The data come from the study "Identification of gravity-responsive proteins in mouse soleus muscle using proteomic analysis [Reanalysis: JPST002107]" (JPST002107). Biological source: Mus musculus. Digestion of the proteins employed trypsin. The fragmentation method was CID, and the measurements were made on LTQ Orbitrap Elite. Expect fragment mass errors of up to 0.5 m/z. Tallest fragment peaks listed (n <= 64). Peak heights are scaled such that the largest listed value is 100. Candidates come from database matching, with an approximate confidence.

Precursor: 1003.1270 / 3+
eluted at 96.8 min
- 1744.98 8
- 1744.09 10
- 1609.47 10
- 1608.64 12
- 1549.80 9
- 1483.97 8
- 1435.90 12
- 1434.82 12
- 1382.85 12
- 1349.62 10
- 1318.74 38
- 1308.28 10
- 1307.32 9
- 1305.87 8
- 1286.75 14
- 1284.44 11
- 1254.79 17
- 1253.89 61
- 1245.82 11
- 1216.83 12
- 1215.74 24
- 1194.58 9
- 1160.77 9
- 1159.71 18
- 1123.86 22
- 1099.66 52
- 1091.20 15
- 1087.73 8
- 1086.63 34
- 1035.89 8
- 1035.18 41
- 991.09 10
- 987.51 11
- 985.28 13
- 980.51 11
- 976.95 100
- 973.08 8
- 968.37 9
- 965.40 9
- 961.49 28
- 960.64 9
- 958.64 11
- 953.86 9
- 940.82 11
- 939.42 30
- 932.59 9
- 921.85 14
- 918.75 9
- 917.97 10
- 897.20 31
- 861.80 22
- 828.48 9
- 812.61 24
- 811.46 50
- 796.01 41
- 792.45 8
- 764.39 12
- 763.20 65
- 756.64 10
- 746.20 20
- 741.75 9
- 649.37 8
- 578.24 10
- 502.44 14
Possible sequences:
#1 (cam)-C(cam)C(cam)AEANPPAC(cam)YGTVLAEFQPLVEEPK, 0.30
#2 C(cam)C(cam)AE(cam)ANPPAC(cam)YGTVLAEFQPLVEEPK, 0.10
Fragment ions for the first candidate: 502.44 y4 | 578.24 b4 | 649.37 b5 | 746.20 b6-NH3 or b13-H2O^2 | 763.20 b6 | 764.39 b6 M+1 | 796.01 b14-H2O^2 | 811.46 y7 | 812.61 y7 M+1 | 861.80 b15^2 | 897.20 b16^2 | 939.42 y8 | 961.49 b17^2 | 1035.18 b18^2 | 1086.63 y9 | 1087.73 y9 M+1 | 1215.74 y10 or y22^2 | 1253.89 b22^2 | 1286.75 y11 | 1382.85 b24^2 or y12-NH3 | 1608.64 b14 | 1609.47 b14 M+1